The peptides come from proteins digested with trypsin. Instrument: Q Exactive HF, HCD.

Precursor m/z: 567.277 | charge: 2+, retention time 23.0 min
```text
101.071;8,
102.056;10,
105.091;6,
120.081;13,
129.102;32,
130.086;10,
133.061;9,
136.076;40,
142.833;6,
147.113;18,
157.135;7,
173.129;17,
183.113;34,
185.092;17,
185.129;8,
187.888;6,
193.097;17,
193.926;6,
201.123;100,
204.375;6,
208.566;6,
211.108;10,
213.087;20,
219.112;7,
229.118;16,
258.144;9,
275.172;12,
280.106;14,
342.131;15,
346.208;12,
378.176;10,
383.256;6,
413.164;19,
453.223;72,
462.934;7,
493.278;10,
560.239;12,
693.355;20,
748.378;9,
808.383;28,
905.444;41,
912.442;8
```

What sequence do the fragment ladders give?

The precursor at m/z 567.277, charge 2+, has a neutral mass of 1132.539 Da.

Start at 19.018 (water plus a proton) and follow the y series from the C-terminus:
y1 147.113: +128.095 = K
y2 275.172: +128.059 = Q
y3 346.208: +71.036 = A
y4 493.278: +147.070 = F
y6 693.355: +200.077 = tentatively A + E, order unknown
y7 808.383: +115.028 = D
y8 905.444: +97.061 = P
What remains between the final y ion and the whole peptide (MH+)? 228.10 = tentatively D + L/I, or E + V, or M + P, or N + N, order unknown

Putting the steps together: <gap 228.10>PD<gap 200.077>FAQK. This is not a full sequence.

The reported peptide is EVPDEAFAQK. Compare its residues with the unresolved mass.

Gap 228.10 -> EV (228.111)
Gap 200.077 -> EA (200.080)
The whole peptide comes to 1132.540 Da, against 1132.539 measured.

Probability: 99%
Ion assignments: imm(Q) 101.071 | a1 102.056 | imm(F) 120.081 | y1-H2O 129.102 | y1-NH3 130.086 | y1 147.113 | internal PD-CO 185.092 | a2 201.123 | b2-H2O 211.108 | internal PD 213.087 | internal AF 219.112 | b2 229.118 | y2-NH3 258.144 | y2 275.172 | internal PDE 342.131 | y3 346.208 | internal PDEA 413.164 | y8^2 453.223 | y4 493.278 | internal PDEAF 560.239 | y6 693.355 | y7 808.383 | y8 905.444